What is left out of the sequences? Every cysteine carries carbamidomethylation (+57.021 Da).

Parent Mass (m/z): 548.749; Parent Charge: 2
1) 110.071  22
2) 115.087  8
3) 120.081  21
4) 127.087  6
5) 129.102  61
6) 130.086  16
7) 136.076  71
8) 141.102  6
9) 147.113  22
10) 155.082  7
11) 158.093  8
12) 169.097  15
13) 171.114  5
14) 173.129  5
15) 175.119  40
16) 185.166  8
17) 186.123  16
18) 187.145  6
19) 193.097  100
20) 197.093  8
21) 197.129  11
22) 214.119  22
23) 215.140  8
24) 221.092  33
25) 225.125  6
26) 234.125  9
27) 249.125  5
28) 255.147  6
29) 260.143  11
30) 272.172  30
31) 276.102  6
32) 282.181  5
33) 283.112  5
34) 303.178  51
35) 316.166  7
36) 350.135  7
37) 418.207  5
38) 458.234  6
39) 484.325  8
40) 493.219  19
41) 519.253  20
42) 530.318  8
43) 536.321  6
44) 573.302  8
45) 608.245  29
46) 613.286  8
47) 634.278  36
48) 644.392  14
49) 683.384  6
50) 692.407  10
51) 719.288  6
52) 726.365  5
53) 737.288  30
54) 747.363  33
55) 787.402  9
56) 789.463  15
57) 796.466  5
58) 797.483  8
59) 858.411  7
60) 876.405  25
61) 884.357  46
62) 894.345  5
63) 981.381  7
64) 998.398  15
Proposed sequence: GYELDTDQR (secure)
PTMs: none
Elemental formula: C45H69N13O19
Matched intensity: 40%
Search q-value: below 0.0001
Protein match: Multiple epidermal growth factor-like domains protein 6 (MEGF6, O75095)
Protein positions: 360-368
Protein's organism: Homo sapiens
Assignments: [(136.08, "Y immonium"), (158.09, "y1-NH3"), (175.12, "y1"), (193.10, "a2"), (221.09, "b2"), (303.18, "y2"), (350.14, "b3"), (418.21, "y3"), (519.25, "y4"), (634.28, "y5"), (747.36, "y6"), (876.41, "y7")]

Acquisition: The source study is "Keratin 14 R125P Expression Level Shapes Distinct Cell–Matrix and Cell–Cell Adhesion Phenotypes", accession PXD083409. The sample was taken from Homo sapiens. Sample conditions: material: integrin adhesion complexes from keratinocytes; time: 72 h culture; extract: DTBP-crosslinked integrin adhesion complex isolation, in-gel trypsin digestion. Protein digestion was performed with trypsin. MS used: Q Exactive HF.